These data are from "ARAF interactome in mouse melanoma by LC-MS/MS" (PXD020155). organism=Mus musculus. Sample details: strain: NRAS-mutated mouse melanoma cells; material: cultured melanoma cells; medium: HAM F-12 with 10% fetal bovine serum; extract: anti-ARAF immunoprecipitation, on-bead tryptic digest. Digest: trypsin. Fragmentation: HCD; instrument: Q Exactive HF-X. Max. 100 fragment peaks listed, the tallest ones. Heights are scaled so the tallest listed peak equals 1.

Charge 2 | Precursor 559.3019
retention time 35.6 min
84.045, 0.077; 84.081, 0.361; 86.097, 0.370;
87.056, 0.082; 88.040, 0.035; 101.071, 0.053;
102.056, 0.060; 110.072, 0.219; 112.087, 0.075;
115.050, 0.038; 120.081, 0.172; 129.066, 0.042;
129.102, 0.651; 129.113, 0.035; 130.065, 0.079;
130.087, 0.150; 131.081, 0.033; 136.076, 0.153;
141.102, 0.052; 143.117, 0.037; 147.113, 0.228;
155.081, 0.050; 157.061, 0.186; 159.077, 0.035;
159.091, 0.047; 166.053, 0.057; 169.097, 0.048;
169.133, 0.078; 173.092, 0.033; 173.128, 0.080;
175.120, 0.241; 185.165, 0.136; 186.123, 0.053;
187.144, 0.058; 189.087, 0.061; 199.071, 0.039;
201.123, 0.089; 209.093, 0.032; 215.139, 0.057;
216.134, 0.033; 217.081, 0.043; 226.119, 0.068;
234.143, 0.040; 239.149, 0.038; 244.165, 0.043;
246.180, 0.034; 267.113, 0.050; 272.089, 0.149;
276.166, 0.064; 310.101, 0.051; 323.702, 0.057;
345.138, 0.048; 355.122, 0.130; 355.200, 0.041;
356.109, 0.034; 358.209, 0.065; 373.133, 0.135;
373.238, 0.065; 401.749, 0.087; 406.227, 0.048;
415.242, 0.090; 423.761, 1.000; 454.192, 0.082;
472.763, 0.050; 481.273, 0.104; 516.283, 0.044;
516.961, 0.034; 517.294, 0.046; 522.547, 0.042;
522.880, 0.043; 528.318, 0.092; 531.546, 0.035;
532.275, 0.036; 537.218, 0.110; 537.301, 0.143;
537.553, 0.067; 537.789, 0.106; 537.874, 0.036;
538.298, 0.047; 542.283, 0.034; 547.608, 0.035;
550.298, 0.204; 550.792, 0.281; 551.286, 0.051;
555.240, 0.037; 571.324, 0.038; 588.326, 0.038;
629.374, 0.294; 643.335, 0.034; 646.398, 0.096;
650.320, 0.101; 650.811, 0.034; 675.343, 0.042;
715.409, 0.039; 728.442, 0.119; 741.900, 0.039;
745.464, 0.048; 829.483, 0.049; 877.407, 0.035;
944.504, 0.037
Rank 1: [Acetyl]-NDTVTIRTR
How sure: moderate, 70%
Competing matches: [Acetyl]-NDTVTLRTR - very low, 25%
Leucine and isoleucine cannot be told apart here.
Neutral mass: 1116.589 Da
Interpreted peaks (top candidate):
  423.761 y7++
  86.097 imm(L/I)
  629.374 y5-NH3+
  550.792 p-NH3++
  175.120 y1+
  550.298 p-H2O++
  157.061 b1+
  272.089 b2+
  373.133 b3+
  355.122 b3-H2O+
  728.442 y6-NH3+
  481.273 y8++
  646.398 y5+
  528.318 y4-NH3+
  415.242 y3-NH3+
  201.123 internal TV
  454.192 b4-H2O+
  87.056 imm(N)
  173.128 internal TV-CO
  112.087 imm(R-NH3)
  373.238 y6++
  276.166 y2+
  189.087 internal DT-CO
  187.144 internal TI-CO
  323.702 y5++
  215.139 internal TI
  472.763 y8-NH3++
  829.483 y7-NH3+
  345.138 a3+
  745.464 y6+
  217.081 internal DT
  129.066 a1+
  199.071 internal DT-H2O
  555.240 b5-H2O+
  88.040 imm(D)
  129.113 imm(R)
  356.109 b3-NH3+